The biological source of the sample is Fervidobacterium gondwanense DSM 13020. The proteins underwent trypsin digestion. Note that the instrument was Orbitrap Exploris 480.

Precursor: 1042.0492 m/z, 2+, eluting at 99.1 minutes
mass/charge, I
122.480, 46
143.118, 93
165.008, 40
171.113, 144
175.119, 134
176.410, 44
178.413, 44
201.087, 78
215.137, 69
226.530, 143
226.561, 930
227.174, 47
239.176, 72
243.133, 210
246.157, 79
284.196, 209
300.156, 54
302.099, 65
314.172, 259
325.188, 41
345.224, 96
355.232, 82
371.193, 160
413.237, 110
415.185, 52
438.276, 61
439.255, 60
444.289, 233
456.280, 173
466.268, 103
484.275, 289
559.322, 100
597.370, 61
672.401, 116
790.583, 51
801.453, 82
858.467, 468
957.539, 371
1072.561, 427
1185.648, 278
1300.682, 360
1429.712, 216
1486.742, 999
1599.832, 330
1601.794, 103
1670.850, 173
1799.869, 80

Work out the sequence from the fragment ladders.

In neutral form, the 2+ precursor at m/z 1042.0492 has a mass of 2082.084 Da.

y series (read from the C-terminus; start 19.018, water plus a proton):
y1 175.119: +156.101 = R
y2 246.157: +71.038 = A
y3 345.224: +99.067 = V
y4 444.289: +99.065 = V
y5 559.322: +115.033 = D
y6 672.401: +113.079 = L/I
y7 801.453: +129.052 = E
y8 858.467: +57.014 = G
y9 957.539: +99.072 = V
y10 1072.561: +115.022 = D
y11 1185.648: +113.087 = L/I
y12 1300.682: +115.034 = D
y13 1429.712: +129.030 = E
y14 1486.742: +57.030 = G
y15 1599.832: +113.090 = L/I
y16 1670.850: +71.018 = A
Difference between MH+ and the last y ion: 412.24 = an unassigned stretch

With a proton (1.007) as the starting point, the b ladder from the N-terminus reads:
b2 171.113: +170.106 = perhaps A + V, or G + L/I (order unknown)
b3 284.196: +113.083 = L/I
b4 413.237: +129.041 = E
b5 484.275: +71.038 = A
b6 597.370: +113.095 = L/I

The steps fix (170.106 Da)LEALGEDLDVGELDVVAR, where a mass stands for residues that they leave open. L stands for leucine or isoleucine, which have the same mass.

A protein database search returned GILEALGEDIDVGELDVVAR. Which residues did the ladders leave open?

170.106: GI, 170.106 by calculation
Peptide mass: 2082.084 Da (calculated).

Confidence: 99%
Identified fragments:
mz,ion
175.12,y(1)
246.16,y(2)
345.22,y(3)
444.29,y(4)
559.32,y(5)
672.40,y(6)
801.45,y(7)
858.47,y(8)
957.54,y(9)
1072.56,y(10)
1185.65,y(11)
1300.68,y(12)
1429.71,y(13)
1486.74,y(14)
1599.83,y(15)
1670.85,y(16)
1799.87,y(17)
171.11,b(2)
284.20,b(3)
413.24,b(4)
484.28,b(5)
597.37,b(6)
466.27,b(5)-H2O
143.12,a(2)
456.28,a(5)
201.09,int(EA)
215.14,int(LE-CO)
227.17,int(IL)
243.13,int(LE)
300.16,int(LGE)
302.10,int(GED)
314.17,int(LEA)
371.19,int(EALG)
415.19,int(LGED)